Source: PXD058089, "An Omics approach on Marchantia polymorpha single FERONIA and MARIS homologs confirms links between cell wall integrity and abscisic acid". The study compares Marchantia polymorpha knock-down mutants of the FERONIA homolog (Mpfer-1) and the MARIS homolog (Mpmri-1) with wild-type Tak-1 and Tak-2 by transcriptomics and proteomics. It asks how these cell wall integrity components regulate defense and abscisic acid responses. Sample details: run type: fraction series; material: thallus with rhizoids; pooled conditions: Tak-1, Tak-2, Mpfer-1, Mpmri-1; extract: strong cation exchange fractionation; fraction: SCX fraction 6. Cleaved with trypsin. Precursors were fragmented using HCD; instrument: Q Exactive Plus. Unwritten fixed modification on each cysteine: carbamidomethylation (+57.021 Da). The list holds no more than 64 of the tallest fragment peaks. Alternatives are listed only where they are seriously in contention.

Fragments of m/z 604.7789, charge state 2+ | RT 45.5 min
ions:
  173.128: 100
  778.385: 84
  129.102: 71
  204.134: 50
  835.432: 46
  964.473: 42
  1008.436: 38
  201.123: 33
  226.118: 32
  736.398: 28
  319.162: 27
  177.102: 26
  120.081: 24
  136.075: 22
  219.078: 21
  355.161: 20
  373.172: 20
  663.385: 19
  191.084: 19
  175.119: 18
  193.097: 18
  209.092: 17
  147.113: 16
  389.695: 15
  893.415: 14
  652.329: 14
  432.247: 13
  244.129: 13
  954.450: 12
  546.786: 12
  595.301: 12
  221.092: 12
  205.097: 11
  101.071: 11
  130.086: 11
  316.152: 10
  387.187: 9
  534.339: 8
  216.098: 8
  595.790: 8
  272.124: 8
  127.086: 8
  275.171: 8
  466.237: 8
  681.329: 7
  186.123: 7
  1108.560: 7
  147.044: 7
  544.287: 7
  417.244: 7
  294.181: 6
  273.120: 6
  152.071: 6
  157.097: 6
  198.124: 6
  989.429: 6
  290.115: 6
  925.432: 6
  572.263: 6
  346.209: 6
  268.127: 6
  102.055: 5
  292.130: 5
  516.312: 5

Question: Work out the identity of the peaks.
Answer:
- y1 +R, 175.12
- y4 +FGS, 466.24
- y6 +NT, 681.33
- y7 +P, 778.39
- y7^2+, 389.70
- y8 +D, 893.42
- y9 +D, 1008.44
- b2 +SL, 201.12
- b3 +D, 316.15
- a2, 173.13
- FGS internal, 292.13
- immonium F, 120.08

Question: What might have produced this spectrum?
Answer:
- SLDDPNTFGSR, almost certain, 99%

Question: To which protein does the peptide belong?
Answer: Histidine kinase/HSP90-like ATPase domain-containing protein (AXG93_4689s1050, A0A176WK91), residues 652 to 662.

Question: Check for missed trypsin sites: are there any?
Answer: No site was missed.

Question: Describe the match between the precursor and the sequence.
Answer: Calculation gives m/z 604.7807, hence an error of -3.0 ppm.

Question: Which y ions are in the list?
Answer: y1, y4, y6, y7, y8 and y9.